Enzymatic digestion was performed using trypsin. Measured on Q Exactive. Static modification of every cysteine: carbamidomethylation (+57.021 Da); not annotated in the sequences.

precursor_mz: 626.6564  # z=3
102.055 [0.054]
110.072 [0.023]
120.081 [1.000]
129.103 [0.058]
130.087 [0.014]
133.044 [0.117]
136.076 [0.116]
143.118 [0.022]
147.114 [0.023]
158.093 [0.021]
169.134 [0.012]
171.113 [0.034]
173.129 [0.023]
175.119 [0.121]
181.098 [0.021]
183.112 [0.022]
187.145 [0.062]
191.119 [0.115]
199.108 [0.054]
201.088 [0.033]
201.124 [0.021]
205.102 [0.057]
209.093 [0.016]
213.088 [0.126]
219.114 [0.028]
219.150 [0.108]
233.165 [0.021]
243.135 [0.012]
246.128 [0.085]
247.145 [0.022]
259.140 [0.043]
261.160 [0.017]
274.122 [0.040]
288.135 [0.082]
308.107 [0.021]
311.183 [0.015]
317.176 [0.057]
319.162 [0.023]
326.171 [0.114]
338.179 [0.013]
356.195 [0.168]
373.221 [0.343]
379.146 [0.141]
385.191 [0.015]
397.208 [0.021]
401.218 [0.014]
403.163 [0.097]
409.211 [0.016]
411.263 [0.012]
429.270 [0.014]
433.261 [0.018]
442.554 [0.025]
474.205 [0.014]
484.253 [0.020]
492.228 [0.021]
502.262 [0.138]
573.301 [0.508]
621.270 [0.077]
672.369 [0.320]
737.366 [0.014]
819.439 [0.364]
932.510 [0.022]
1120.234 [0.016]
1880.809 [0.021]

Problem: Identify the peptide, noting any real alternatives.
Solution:
  AFCLEPDLLFVAEPTR 0.99

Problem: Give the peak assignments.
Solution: immonium F = 120.081; y5 = 573.301; y7 = 819.439; y3 = 373.221; y6 = 672.369; y3-17 = 356.195; b3 = 379.146; y4 = 502.262; internal PD = 213.088; y1 = 175.119; immonium C(cam) = 133.044; a2 = 191.119; internal PDL = 326.171; internal FV-28 = 219.150; internal CLE = 403.163; internal CL-28 = 246.128; b5 = 621.270; immonium E = 102.055; internal PT = 199.108; y2-17 = 259.140; internal CL = 274.122; internal VA = 171.113; internal AE = 201.088; b2 = 219.114; internal VA-28 = 143.118; internal FV = 247.145; internal FC = 308.107; internal PT-18 = 181.098; b4 = 492.228; internal VAEP = 397.208; internal LF-28 = 233.165; y1-17 = 158.093; y4-18 = 484.253; internal LF = 261.160; y7-18^2+ = 401.218; internal LE = 243.135

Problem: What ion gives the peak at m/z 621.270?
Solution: m/z 621.270 corresponds to b5, i.e. the first 5 residues (AFCLE), charge 1+.

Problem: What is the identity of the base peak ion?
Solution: The identity of the m/z 120.081 peak is immonium F: the immonium ion of phenylalanine.